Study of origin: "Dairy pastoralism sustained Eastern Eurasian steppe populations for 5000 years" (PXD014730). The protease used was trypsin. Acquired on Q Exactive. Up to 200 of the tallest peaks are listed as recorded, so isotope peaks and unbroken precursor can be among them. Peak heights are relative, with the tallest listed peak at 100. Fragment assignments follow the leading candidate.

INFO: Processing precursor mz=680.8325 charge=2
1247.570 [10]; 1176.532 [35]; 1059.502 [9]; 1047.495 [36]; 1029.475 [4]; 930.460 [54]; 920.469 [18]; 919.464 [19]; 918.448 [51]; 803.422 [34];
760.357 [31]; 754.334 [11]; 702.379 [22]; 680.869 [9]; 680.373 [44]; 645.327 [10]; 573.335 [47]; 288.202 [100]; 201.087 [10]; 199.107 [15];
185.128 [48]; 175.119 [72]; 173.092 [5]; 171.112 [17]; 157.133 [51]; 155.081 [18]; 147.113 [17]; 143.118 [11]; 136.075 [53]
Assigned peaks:
* 175.119 = y1+ +R
* 288.202 = y2+ +I
* 573.335 = y5+ +GLD
* 702.379 = y6+ +E
* 803.422 = y7+ +T
* 918.448 = y8+ +D
* 1047.495 = y9+ +E
* 1176.532 = y10+ +E
* 1247.570 = y11+ +A
* 185.128 = b2+ +LA
* 1029.475 = y9-H2O+
* 157.133 = a2+
* 143.118 = int. GL-CO
* 171.112 = int. GL
* 173.092 = int. AE-CO
* 201.087 = int. AE
Leading candidate: LAEEDTEGLDIR (confidence 99%)
PTMs: none
Formula: C56H93N15O24
Specificity: one end was not made by the enzyme